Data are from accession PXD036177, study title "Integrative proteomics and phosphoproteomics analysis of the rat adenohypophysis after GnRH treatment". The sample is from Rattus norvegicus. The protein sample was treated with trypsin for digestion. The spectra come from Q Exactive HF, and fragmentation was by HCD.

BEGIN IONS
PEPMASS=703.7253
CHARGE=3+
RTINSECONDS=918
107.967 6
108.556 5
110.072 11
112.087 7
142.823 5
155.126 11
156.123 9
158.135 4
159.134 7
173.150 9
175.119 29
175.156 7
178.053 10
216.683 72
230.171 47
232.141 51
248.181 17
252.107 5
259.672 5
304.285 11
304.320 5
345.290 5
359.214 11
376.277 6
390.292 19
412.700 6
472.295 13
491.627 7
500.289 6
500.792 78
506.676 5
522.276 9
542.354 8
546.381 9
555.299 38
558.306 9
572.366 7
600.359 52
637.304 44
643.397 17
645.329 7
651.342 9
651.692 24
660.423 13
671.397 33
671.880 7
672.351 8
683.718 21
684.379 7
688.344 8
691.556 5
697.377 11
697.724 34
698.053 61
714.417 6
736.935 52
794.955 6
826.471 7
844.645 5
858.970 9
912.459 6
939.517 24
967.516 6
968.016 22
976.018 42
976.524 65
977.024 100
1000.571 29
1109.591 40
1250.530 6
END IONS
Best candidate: (tmt)-YEDK(tmt)DGK(tmt)QPEGR
ID confidence: 0.99
Calculated mass: 2108.1471 Da; Matched intensity: 43%; Bonds covered: 8 of 11; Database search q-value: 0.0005; Protein's organism: Rattus norvegicus; Precursor neutral mass: 2108.154 Da; Residues whose order the peaks leave open: G6-Q8, P9-E10
Assignments: 175.119 = y(1), 232.141 = y(2), 1000.571 = y(7), 500.792 = y(7) 2+, 558.306 = y(8) 2+, 736.935 = y(9) 2+, 491.627 = y(9) 3+, 858.970 = y(11) 2+, 522.276 = b(2), 637.304 = b(3), 1109.591 = b(5), 555.299 = b(5) 2+, 826.471 = b(8) 2+, 939.517 = b(10) 2+, 697.724 = parent-H2O 3+, 698.053 = parent-NH3 3+, 112.087 = imm(R-NH3), 230.171 = cleaved tag